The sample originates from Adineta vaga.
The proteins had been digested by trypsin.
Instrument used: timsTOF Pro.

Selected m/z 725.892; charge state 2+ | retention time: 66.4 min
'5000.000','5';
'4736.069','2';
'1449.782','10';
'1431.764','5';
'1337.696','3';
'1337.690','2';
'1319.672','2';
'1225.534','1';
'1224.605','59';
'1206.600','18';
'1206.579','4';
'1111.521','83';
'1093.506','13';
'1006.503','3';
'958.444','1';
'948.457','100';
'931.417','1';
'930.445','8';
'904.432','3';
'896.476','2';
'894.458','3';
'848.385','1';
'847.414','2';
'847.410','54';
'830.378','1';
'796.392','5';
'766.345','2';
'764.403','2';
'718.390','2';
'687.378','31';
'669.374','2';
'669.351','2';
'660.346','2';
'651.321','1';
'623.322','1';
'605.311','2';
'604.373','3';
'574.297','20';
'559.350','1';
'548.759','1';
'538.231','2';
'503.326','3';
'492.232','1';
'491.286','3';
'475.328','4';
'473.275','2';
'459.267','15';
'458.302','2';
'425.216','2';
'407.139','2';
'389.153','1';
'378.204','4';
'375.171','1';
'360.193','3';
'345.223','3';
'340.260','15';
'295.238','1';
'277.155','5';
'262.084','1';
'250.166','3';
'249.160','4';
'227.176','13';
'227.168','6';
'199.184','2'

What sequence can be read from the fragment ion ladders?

The precursor's neutral mass is 1449.769 Da, given m/z 725.892 and charge 2+.

Reading the y ions from the C-terminus, with water plus a proton (19.018) as the start:
y ion 345.223: +326.205 = residues left unassigned
y ion 459.267: +114.044 = N
y ion 574.297: +115.030 = D
y ion 687.378: +113.081 = L/I
y ion 847.410: +160.032 = C(+57.02)
y ion 948.457: +101.047 = T
y ion 1111.521: +163.064 = Y
y ion 1224.605: +113.084 = L/I
y ion 1337.690: +113.085 = L/I
From the last y ion to the intact peptide (MH+): 113.09 = L/I

b ions, from the N-terminus, starting at a proton (1.007):
b2 227.176: +226.169 = maybe L/I + L/I
b3 340.260: +113.084 = L/I
b4 503.326: +163.066 = Y
b5 604.373: +101.047 = T
b6 764.403: +160.030 = C(+57.02)

These steps get as far as LLLYTC[Carbamidomethyl]LDN[326.205 Da], leaving the gaps open. L is written for L/I.

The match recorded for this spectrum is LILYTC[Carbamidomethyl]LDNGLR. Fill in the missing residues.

The gap of 326.205 is GLR, calculated 326.207.
The peptide's calculated mass is 1449.765 Da.

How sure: confident, 99%
Fragment annotation: 948.457 = y8, 1111.521 = y9, 1224.605 = y10, 847.410 = y7, 687.378 = y6, 574.297 = y5, 1206.600 = y10-H2O, 459.267 = y4, 340.260 = b3, 227.176 = b2, 1093.506 = y9-H2O, 930.445 = y8-H2O, 277.155 = int LY, 249.160 = int LY-CO, 475.328 = a4, 378.204 = int LYT, 604.373 = b5, 491.286 = int ILYT, 360.193 = int LYT-H2O, 345.223 = y3, 503.326 = b4, 669.351 = y11²⁺, 1319.672 = y11-H2O, 1337.690 = y11, 538.231 = int LYTC[Carbamidomethyl], 764.403 = b6, 660.346 = y11-H2O²⁺, 199.184 = a2, 669.374 = y6-H2O, 830.378 = y7-NH3, 262.084 = int TC[Carbamidomethyl], 375.171 = int TC[Carbamidomethyl]L